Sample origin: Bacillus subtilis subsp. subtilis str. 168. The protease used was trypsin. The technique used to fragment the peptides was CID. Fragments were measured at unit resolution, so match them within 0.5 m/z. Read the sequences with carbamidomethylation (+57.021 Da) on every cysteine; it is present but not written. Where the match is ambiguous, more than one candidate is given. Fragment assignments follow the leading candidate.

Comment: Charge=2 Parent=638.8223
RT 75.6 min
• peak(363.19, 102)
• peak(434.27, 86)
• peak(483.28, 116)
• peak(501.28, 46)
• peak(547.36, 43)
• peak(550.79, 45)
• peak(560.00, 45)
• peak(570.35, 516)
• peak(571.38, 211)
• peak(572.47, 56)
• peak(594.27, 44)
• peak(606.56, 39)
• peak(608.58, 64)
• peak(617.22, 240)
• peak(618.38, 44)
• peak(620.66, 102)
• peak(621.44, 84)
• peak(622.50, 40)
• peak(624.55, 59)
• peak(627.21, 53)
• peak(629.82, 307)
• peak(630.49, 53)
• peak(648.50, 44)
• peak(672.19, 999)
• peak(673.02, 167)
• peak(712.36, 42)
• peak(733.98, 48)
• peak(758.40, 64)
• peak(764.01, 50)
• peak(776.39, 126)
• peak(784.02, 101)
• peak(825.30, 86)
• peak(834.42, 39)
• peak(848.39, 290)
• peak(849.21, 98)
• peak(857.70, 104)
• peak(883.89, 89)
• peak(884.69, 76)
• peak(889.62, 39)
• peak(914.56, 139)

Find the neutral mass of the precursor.
Using (m/z − 1.00728) × 2, the mass is 1275.630 Da.

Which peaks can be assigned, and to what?
  363.19 y3
  434.27 y4
  547.36 y5
  648.50 y6
  776.39 y7
  889.62 y8
  560.00 y10++
  501.28 b4
  914.56 b8
  758.40 y7-H2O
  483.28 b4-H2O
  712.36 b6-H2O
  825.30 b7-H2O
  629.82 precursor-H2O++

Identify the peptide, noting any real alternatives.
- [Carbamyl]-DQTLQTIASEK	probable

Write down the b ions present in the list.
b4 and b8.

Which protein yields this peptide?
Methyl-accepting chemotaxis protein McpC (mcpC, P54576), residues 225 to 235.

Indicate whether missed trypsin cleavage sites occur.
Missed sites: 0.

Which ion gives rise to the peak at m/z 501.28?
m/z 501.28: b4, the first 4 residues (DQTL), charge 1+.